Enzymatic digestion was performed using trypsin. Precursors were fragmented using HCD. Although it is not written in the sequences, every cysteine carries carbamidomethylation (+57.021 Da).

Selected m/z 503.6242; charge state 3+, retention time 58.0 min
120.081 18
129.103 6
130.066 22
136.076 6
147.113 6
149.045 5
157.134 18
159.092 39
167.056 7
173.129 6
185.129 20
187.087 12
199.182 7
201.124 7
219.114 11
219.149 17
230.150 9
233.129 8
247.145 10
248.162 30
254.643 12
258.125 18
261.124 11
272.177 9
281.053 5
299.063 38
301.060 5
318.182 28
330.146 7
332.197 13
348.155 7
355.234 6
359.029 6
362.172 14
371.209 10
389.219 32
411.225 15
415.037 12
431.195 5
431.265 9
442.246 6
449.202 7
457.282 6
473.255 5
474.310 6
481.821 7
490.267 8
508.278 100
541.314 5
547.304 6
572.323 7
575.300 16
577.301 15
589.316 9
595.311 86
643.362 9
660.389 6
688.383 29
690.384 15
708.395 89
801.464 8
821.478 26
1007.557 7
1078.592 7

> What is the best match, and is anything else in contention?
IAFVAWLLSPYTK [almost certain, 99%]

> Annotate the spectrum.
120.081 Imm-F; 129.103 y1-H2O; 136.076 Imm-Y; 147.113 y1; 157.134 a2; 159.092 Imm-W; 173.129 internal LS-CO; 185.129 b2; 201.124 internal LS; 219.114 internal AF; 219.149 internal FV-CO; 230.150 y2-H2O; 233.129 internal PY-CO; 247.145 internal FV; 248.162 y2; 254.643 y4++; 258.125 internal AW; 261.124 internal PY; 318.182 internal AFV; 330.146 internal SPY-H2O; 332.197 b3; 348.155 internal SPY; 362.172 internal PYT; 371.209 internal AWL; 389.219 internal AFVA; 411.225 y3; 431.265 b4; 442.246 y11+++; 449.202 internal SPYT; 490.267 y4-H2O; 508.278 y4; 577.301 y5-H2O; 595.311 y5; 660.389 a6; 688.383 b6; 690.384 y6-H2O; 708.395 y6; 801.464 b7; 821.478 y7; 1007.557 y8; 1078.592 y9